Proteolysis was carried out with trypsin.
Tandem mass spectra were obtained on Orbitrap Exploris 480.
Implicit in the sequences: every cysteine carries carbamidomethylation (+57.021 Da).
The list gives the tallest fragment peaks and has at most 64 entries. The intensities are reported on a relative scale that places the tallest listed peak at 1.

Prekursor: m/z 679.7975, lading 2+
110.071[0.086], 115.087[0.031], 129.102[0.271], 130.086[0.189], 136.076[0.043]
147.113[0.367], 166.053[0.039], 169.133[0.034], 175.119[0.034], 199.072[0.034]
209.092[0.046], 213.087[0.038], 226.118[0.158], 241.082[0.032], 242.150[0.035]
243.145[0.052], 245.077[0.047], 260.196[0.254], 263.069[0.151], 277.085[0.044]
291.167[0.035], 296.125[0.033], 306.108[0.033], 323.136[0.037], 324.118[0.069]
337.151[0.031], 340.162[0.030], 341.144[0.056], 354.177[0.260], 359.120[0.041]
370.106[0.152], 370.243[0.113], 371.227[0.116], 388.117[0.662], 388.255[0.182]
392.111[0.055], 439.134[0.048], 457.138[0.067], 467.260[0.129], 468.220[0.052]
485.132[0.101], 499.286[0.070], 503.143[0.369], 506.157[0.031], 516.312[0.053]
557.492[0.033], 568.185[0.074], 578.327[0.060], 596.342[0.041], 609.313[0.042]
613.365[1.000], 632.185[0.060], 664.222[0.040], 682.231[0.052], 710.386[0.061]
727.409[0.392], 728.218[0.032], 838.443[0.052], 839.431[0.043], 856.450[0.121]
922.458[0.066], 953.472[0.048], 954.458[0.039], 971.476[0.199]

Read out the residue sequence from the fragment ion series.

The 2+ precursor ion, m/z 679.7975, has neutral mass 1357.580 Da.

y series, read from the C-terminus, beginning at water plus a proton (19.018):
y1 147.113: +128.095 = K
y2 260.196: +113.083 = L/I
y3 388.255: +128.059 = Q
y4 516.312: +128.057 = Q
y5 613.365: +97.053 = P
y6 727.409: +114.044 = N
y7 856.450: +129.041 = E
y8 971.476: +115.026 = D
Spacing between the final y ion and MH+: 387.11 = a stretch that the mass alone does not identify

b ladder, starting at 1.007 for a proton, read from the N-terminus:
b(n) 241.082: +240.075 = a stretch that the mass alone does not identify
b(n) 388.117: +147.035 = M(+15.99)
b(n) 503.143: +115.026 = D
b(n) 632.185: +129.042 = E

What the steps support is <gap 240.075>M[Oxidation]DENPQQLK; they leave the rest open. I and L are not distinguished.

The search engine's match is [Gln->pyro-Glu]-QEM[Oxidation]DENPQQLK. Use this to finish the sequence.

Gap 240.075 -> [Gln->pyro-Glu]-QE (240.075)
Its calculated mass is 1357.582 Da, and the precursor gives 1357.580.

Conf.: confident, 99%
Ion assignments:
- y5, 613.365
- b3, 388.117
- y6, 727.409
- b4, 503.143
- y1, 147.113
- y1-H2O, 129.102
- int PQQ, 354.177
- y2, 260.196
- y8, 971.476
- y1-NH3, 130.086
- y3, 388.255
- int PQ, 226.118
- b3-H2O, 370.106
- int M[Oxidation]D, 263.069
- int PQQL, 467.260
- y7, 856.450
- y3-NH3, 371.227
- y3-H2O, 370.243
- b4-H2O, 485.132
- b5-CH4SO, 568.185
- y4-NH3, 499.286
- b3-CH4SO, 324.118
- y6-NH3, 710.386
- b5, 632.185
- int ENP, 341.144
- int EM[Oxidation]D, 392.111
- y4, 516.312
- int NPQQ, 468.220
- b6-CH4SO, 682.231
- y7-H2O, 838.443
- y8-H2O, 953.472
- int DE, 245.077
- int EM[Oxidation], 277.085
- y7-NH3, 839.431
- int DEN, 359.120
- y5-NH3, 596.342
- y8-NH3, 954.458
- a2, 213.087
- int ENP-H2O, 323.136
- int QL, 242.150
- b6-H2O, 728.218
- b2, 241.082
- int M[Oxidation]DEN, 506.157
- int NPQ, 340.162